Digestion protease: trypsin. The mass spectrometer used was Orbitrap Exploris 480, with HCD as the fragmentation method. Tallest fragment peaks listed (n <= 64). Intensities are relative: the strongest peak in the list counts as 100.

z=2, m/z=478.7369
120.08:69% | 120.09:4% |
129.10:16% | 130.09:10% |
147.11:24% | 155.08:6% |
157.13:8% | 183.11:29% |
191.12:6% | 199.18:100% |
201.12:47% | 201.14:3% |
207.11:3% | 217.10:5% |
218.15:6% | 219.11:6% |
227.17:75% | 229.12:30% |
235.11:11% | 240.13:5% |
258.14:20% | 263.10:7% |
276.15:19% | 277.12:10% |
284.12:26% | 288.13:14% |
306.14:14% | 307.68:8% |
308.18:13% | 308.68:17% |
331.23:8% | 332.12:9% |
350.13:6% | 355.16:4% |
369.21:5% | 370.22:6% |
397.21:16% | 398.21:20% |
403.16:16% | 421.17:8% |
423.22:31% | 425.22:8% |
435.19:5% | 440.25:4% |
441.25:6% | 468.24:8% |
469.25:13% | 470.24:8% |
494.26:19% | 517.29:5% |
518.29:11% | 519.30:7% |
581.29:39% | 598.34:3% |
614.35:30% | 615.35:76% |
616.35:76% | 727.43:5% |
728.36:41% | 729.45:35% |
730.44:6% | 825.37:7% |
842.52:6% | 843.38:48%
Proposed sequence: LDFSAFEK
Probability: 99%
PTMs: none
Elemental formula: C45H65N9O14
Theoretical neutral mass: 955.4651 Da
Bond coverage: 7 of 7
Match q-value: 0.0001
Observed mass: 955.459 Da
Ion assignments:
mz,ion
120.08,Imm-F
843.38,y7
201.12,a2
728.36,y6
581.29,y5
423.22,y3
229.12,b2
147.11,y1
258.14,y2-H2O
494.26,y4
276.15,y2
129.10,y1-H2O
288.13,internal FSA-H2O
306.14,internal FSA
130.09,y1-NH3
332.12,internal DFS-H2O
421.17,internal DFSA
825.37,y7-H2O
350.13,internal DFS
435.19,internal SAFE